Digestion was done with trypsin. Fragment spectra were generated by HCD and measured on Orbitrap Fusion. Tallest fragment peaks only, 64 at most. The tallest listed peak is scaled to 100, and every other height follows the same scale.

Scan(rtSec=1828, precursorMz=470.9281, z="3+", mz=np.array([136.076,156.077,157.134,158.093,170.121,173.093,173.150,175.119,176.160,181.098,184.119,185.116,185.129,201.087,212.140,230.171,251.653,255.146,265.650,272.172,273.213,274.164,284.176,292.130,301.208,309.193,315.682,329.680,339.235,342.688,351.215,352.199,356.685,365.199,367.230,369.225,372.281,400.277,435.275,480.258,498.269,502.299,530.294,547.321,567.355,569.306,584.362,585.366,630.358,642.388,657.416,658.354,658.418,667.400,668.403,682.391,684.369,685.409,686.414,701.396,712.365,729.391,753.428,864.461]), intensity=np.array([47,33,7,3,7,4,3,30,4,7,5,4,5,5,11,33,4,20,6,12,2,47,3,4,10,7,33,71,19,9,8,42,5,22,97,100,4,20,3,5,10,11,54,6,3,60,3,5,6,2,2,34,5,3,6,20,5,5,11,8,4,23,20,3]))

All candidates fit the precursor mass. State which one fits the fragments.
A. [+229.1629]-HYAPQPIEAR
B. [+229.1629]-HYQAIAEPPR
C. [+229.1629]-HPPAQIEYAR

[+229.1629]-HYQAIAEPPR, candidate B.

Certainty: almost certain, 99%
Ions assigned: 136.076 is Imm-Y; 157.134 is int(AI-CO); 158.093 is y1-NH3; 173.093 is int(AE-CO); 175.119 is y1; 184.119 is b1^2+; 185.116 is y3^2+; 185.129 is int(AI); 201.087 is int(AE); 230.171 is tag ion; 255.146 is y2-NH3; 265.650 is b2^2+; 272.172 is y2; 292.130 is int(YQ); 329.680 is b3^2+; 339.235 is a1; 351.215 is y3-H2O; 352.199 is y3-NH3; 356.685 is b4-NH3^2+; 365.199 is b4^2+; 367.230 is b1; 369.225 is y3; 480.258 is y4-H2O; 498.269 is y4; 502.299 is a2; 530.294 is b2; 569.306 is y5; 630.358 is a3; 658.354 is b3; 682.391 is y6; 701.396 is a4; 712.365 is b4-NH3; 729.391 is b4; 753.428 is y7; 864.461 is y8-NH3